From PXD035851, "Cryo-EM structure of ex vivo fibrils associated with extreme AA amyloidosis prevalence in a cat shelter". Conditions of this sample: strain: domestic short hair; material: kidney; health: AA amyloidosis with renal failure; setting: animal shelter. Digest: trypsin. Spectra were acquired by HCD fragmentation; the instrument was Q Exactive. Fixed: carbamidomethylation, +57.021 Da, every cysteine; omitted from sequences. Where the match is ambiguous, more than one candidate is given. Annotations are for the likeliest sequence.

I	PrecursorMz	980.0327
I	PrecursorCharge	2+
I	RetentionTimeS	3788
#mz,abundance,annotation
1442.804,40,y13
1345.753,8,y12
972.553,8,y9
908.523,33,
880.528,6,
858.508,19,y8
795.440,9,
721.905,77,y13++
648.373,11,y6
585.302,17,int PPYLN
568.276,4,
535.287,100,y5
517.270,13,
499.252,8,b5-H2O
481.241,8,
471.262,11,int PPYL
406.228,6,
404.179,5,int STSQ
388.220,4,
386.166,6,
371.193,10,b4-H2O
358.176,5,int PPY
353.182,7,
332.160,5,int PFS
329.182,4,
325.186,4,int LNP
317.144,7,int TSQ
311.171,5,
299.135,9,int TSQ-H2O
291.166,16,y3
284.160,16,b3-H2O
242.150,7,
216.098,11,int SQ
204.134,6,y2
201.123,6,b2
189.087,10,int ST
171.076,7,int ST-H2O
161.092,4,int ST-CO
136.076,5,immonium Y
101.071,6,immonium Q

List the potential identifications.
LSTSQPPYLNPIIPFSGK [99%]